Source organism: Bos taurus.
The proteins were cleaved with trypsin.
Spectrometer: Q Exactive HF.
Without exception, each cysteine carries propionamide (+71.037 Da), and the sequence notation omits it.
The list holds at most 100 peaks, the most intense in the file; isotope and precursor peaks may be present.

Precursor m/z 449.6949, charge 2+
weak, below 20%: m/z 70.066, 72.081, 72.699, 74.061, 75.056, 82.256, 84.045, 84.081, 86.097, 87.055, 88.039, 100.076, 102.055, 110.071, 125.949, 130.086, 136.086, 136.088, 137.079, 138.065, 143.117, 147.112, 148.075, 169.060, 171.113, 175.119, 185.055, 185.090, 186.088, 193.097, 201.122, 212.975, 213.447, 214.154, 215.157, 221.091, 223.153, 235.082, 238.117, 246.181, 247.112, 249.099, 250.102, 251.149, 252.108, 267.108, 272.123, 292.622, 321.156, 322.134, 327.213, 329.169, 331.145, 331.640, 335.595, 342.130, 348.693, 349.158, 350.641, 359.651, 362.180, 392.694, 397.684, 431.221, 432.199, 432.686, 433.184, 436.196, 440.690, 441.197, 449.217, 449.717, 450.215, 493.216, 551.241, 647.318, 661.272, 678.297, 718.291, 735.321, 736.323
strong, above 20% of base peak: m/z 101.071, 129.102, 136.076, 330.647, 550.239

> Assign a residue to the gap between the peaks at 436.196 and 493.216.
Taking the difference yields 57.020, in agreement with glycine (G), residue mass 57.021.

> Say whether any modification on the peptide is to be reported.
Modifications to report: none.

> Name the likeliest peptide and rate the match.
YGQGGSCR 0.99

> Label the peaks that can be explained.
y1 at 175.119 | y3 at 436.196 | y4 at 493.216 | y4^2+ at 247.112 | y5 at 550.239 | y6 at 678.297 | y7 at 735.321 | b2 at 221.091 | y5-17^2+ at 267.108 | y6-17 at 661.272 | y6-18^2+ at 330.647 | y7-17 at 718.291 | y7-17^2+ at 359.651 | a2 at 193.097 | a3 at 321.156 | prec-18^2+ at 440.690 | int. GQ at 186.088 | imm(Q-17) at 84.045 | imm(Q) at 101.071 | imm(Y) at 136.076 | imm(Y) isotope at 137.079 | y5 isotope at 551.241 | y7 isotope at 736.323

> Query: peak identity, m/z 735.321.
Assignment for m/z 735.321: y7, i.e. the last 7 residues (GQGGSCR), charge 1+.

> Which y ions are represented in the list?
y1, y3, y4, y5, y6 and y7.

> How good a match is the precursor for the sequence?
That is an error of -1.2 ppm, since the calculated m/z is 449.6954.

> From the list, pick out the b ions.
b2.